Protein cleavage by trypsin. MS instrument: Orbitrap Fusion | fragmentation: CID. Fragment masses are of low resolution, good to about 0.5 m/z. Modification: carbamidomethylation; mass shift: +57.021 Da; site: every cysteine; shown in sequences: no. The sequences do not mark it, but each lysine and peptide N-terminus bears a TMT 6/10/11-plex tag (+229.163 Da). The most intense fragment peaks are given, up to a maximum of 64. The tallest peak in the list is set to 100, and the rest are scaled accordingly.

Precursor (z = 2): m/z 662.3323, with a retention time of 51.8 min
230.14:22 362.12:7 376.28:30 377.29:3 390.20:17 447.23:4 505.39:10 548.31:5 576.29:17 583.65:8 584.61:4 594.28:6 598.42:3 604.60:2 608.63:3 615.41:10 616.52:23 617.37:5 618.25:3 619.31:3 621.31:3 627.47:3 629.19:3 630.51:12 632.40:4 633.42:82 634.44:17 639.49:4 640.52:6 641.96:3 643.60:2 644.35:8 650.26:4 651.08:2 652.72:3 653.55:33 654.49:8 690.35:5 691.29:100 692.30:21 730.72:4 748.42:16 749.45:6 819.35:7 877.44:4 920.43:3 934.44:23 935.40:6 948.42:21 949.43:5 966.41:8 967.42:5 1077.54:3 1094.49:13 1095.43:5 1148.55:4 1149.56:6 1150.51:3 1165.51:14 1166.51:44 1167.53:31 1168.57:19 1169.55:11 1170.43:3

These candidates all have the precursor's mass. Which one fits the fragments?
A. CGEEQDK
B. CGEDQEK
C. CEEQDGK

CGEDQEK, labeled B. How many b and y ions match? 9 for A, 12 for B and 5 for C.

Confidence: high
Peak assignments:
ion	m/z
a1	362.12
y1	376.28
y1 isotope	377.29
b1	390.20
b2	447.23
y2	505.39
a3	548.31
b3	576.29
y3-H2O	615.41
y3	633.42
y3 isotope	634.44
precursor-H2O++	653.55
b4	691.29
b4 isotope	692.30
y4	748.42
y4 isotope	749.45
b5	819.35
y5	877.44
a6	920.43
y6	934.44
y6 isotope	935.40
b6	948.42
b6 isotope	949.43